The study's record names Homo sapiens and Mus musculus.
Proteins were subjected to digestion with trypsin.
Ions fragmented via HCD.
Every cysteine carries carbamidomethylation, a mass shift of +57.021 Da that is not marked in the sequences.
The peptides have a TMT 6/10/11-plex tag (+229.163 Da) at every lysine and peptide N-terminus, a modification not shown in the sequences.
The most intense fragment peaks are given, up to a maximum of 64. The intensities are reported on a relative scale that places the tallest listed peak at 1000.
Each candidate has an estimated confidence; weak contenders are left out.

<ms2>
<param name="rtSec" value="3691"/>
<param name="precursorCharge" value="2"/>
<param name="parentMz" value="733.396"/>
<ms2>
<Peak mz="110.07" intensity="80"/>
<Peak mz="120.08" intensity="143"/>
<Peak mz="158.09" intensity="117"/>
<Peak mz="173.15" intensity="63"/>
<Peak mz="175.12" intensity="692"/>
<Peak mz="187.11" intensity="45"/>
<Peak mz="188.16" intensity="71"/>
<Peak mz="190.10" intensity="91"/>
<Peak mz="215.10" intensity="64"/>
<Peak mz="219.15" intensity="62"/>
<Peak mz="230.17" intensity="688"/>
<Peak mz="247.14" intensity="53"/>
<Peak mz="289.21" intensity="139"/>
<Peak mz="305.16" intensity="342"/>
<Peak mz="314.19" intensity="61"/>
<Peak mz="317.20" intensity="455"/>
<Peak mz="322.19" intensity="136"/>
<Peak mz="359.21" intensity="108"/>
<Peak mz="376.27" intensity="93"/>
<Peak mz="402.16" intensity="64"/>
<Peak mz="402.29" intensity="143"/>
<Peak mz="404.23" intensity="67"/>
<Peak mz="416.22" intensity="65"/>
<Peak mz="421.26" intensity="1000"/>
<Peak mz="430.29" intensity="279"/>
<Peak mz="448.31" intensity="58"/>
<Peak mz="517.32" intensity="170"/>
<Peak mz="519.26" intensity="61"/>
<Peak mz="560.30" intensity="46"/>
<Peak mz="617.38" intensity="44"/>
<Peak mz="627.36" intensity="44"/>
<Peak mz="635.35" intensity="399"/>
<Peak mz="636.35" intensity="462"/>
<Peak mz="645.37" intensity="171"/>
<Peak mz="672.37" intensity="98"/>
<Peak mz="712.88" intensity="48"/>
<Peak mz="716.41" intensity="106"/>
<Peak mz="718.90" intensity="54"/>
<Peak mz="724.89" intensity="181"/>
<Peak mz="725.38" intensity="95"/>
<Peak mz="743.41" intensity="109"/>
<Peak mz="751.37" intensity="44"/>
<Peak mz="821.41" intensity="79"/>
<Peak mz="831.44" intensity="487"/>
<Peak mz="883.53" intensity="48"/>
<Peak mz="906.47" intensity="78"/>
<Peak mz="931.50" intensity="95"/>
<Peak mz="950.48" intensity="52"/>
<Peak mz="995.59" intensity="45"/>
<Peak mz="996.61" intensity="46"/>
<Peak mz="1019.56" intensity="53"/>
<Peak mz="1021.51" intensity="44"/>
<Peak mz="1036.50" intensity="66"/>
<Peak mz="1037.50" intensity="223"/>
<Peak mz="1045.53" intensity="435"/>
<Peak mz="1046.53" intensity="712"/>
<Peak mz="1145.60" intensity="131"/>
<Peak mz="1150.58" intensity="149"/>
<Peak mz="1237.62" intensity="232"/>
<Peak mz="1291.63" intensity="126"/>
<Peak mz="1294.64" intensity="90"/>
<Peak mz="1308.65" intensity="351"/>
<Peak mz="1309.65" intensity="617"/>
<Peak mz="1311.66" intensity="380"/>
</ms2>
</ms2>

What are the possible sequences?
{"SLSQADVDVFR": "confident"}

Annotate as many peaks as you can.
421.26 -> y3; 175.12 -> y1; 230.17 -> tag ion; 831.44 -> b6; 317.20 -> b1; 1045.53 -> b8; 635.35 -> y5; 305.16 -> y2-NH3; 430.29 -> b2; 645.37 -> b4; 517.32 -> b3; 402.29 -> a2; 120.08 -> imm(F); 289.21 -> a1; 322.19 -> y2; 158.09 -> y1-NH3; 716.41 -> b5; 821.41 -> y7; 404.23 -> y3-NH3; 1036.50 -> y9; 402.16 -> internal SQAD; 215.10 -> internal DV; 219.15 -> internal VF-CO; 519.26 -> y4-NH3; 247.14 -> internal VF; 187.11 -> internal DV-CO; 617.38 -> a4; 627.36 -> b4-H2O